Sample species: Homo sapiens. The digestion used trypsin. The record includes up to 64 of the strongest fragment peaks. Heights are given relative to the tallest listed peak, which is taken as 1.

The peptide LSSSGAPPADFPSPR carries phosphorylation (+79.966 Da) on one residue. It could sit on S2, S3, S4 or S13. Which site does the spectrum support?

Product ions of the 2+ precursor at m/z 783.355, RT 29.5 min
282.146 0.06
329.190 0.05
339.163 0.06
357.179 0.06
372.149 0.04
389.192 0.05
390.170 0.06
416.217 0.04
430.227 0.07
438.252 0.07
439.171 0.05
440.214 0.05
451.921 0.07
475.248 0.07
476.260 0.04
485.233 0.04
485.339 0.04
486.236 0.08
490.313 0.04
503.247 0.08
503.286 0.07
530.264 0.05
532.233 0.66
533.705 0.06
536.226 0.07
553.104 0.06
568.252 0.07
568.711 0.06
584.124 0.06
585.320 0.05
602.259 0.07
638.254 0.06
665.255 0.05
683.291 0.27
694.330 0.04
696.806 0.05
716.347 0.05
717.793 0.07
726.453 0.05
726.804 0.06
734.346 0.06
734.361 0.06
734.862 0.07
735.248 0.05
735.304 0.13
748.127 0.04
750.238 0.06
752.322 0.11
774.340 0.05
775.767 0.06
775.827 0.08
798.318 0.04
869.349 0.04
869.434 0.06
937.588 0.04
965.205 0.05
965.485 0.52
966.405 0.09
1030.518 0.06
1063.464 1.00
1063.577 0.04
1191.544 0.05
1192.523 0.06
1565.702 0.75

The ion evidence from y(9)++ at 532.233, y(8) at 966.405 and y(9) at 1063.464 matches a modified S13 and not a modification on S4. y(9)++ at 532.233, y(8) at 966.405 and y(9) at 1063.464: consistent with S13, not with S3. Placement on S13 fits y(9)++ at 532.233, y(5) at 683.291 and y(9) at 1063.464; placement on S2 does not. The modification is located at S13, i.e. LSSSGAPPADFPS(ph)PR.

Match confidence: near certain, 99%
Annotation: 357.179 = b(4)-H2O; 438.252 = y(4)-H3PO4; 439.171 = y(3); 475.248 = a(6); 485.233 = b(6)-H2O; 503.247 = b(6); 532.233 = y(9)++; 536.226 = y(4); 585.320 = y(5)-H3PO4; 683.291 = y(5); 717.793 = y(14)-H2O++; 726.804 = y(14)++; 734.361 = precursor-H3PO4++; 734.862 = precursor-H3PO4++ isotope; 774.340 = precursor-H2O++; 798.318 = y(6); 869.349 = y(7); 965.485 = y(9)-H3PO4; 966.405 = y(8); 1063.464 = y(9); 1565.702 = precursor